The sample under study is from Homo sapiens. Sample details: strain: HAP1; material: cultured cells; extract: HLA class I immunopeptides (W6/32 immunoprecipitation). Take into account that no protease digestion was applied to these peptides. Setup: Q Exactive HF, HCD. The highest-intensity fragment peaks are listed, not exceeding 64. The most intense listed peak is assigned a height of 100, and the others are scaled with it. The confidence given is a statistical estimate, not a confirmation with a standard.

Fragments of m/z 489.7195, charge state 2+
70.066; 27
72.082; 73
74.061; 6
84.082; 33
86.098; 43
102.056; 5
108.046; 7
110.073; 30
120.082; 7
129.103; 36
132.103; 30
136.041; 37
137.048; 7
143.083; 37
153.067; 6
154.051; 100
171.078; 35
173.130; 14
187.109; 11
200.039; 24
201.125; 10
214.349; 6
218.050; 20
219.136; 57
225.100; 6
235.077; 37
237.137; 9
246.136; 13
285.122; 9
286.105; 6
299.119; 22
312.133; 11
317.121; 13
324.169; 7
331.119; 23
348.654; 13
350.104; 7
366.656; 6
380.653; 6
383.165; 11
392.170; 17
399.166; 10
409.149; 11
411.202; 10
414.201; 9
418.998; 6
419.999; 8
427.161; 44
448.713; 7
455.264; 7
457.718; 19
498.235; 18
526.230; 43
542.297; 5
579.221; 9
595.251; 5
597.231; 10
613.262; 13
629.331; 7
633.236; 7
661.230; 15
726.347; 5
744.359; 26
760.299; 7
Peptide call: SM[+15.9949]DSSHVSL
How sure: 99%
Mods: oxidation on M2; Elemental formula: C38H63N11O17S; Precursor error: +12.3 ppm; Share of listed intensity explained: 46%; Bond coverage: 7 of 8; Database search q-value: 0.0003; Order not shown by the fragments: S1-M2
Ion assignments: V immonium = 72.082, L/I immonium = 86.098, H immonium = 110.073, y1 = 132.103, b2-CH4SO = 171.078, y2-H2O = 201.125, y2 = 219.136, b2 = 235.077, b3-CH4SO = 286.105, int(SSH) = 312.133, int(SHV) = 324.169, b6^2 = 331.119, b3 = 350.104, b7^2 = 380.653, int(SSHV) = 411.202, int(DSSH) = 427.161, y4 = 455.264, parent-CH4SO^2 = 457.718, y5 = 542.297, b6-CH4SO = 597.231, y6 = 629.331, a6 = 633.236, b6 = 661.230, y7-H2O = 726.347, y7 = 744.359, b7 = 760.299